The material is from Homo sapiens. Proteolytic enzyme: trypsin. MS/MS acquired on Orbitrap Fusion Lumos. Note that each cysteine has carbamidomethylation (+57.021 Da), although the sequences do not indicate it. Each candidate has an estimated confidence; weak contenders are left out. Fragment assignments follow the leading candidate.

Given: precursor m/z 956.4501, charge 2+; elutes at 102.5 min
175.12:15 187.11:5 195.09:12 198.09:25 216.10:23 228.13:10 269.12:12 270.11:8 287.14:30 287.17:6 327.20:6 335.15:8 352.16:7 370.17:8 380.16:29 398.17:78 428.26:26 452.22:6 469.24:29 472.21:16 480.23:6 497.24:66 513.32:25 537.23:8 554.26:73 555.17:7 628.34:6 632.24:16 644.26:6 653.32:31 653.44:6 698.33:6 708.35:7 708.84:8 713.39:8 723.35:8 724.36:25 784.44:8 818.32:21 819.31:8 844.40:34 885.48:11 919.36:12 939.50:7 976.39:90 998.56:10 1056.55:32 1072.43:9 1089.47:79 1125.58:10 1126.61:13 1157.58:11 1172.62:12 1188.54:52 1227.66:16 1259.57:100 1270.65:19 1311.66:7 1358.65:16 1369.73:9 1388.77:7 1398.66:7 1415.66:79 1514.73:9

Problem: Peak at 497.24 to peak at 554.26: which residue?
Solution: The step is 57.02; glycine (G) has residue mass 57.02 and matches it.

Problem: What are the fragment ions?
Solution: y10 = 1259.57; y7 = 976.39; y12 = 1415.66; y8 = 1089.47; b4 = 398.17; b6 = 554.26; b5 = 497.24; y9 = 1188.54; b7 = 653.32; int ASQ = 287.14; a5 = 469.24; b4-H2O = 380.16; b8 = 724.36; int SQ-H2O = 198.09; int SQ = 216.10; y5 = 818.32; y3 = 472.21; y4 = 632.24; y11 = 1358.65; y1 = 175.12; y6 = 919.36; int ASQ-H2O = 269.12; int QV = 228.13; y13 = 1514.73; b3 = 270.11; b6-NH3 = 537.23; a4 = 370.17; y2 = 335.15; int VGVA = 327.20

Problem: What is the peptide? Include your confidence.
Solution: [Gln->pyro-Glu]-QASQVGVAVLGTWCHCR
Assignment confidence: 0.99

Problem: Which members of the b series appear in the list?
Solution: b3, b4, b5, b6, b7 and b8.